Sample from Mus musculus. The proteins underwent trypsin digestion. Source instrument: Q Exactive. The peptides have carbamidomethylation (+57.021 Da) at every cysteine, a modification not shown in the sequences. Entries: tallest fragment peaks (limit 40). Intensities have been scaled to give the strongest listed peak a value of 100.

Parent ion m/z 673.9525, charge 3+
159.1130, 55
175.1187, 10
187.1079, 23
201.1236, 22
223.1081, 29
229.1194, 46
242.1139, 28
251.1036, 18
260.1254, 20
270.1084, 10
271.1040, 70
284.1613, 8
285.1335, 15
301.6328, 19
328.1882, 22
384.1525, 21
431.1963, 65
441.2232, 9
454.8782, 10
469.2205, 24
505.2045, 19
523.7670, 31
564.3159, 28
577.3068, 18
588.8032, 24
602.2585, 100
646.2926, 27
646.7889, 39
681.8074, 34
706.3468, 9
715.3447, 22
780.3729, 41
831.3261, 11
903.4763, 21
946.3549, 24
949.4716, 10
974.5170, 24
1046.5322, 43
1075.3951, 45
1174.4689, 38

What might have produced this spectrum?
{"YEHGTNEDEVMLPSFHD": "99%"}

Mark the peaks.
602.2585 → y5
271.1040 → y2
1075.3951 → b9
1174.4689 → b10
946.3549 → b8
469.2205 → internal PSFH
715.3447 → y6
505.2045 → y4
301.6328 → y5^2+
831.3261 → b7

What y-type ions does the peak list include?
y2, y4, y5 and y6.

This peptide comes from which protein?
Lymphocyte antigen 75 (Ly75, Q60767), residues 1707 to 1723.

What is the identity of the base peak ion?
Assignment for m/z 602.2585: y5, i.e. the last 5 residues (PSFHD), charge 1+.